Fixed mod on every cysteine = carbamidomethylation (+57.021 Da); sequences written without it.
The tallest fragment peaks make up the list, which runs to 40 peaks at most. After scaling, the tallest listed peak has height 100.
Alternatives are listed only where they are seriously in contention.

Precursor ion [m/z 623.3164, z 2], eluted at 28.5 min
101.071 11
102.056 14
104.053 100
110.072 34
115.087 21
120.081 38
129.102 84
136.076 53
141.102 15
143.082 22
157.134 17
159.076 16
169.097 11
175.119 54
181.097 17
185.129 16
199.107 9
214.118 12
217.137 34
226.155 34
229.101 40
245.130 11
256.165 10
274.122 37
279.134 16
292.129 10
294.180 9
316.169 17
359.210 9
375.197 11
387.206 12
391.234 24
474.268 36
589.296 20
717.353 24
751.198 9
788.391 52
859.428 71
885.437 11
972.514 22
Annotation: 104.053 immonium M | 859.428 y8+ | 175.119 y1+ | 788.391 y7+ | 274.122 b3+ | 474.268 y4+ | 217.137 int ML-CO | 717.353 y6+ | 143.082 b2+ | 972.514 y9+ | 115.087 a2+ | 589.296 y5+ | 316.169 int AML | 157.134 int LA-CO | 185.129 int LA | 102.056 immonium E | 387.206 b4+ | 101.071 immonium Q | 245.130 int ML | 375.197 y3+ | 256.165 int LAA | 359.210 a4+
Plausible peptides:
- AAMLAAQDVAER [near certain]
Chemical formula: C51H88N16O18S; Explained intensity: 58%; Cleavages seen: 9 of 11; Specificity: one end was not made by the enzyme; Residues whose order the peaks leave open: A10-E11

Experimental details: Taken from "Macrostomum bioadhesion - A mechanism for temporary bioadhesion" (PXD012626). The material is from Macrostomum lignano. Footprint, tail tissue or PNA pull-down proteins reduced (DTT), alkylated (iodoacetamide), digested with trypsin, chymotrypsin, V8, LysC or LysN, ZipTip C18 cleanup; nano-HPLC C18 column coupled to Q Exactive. Recorded for this sample: strain: DV1. The enzyme used for digestion was trypsin. Instrument: Q Exactive (fragmentation by HCD).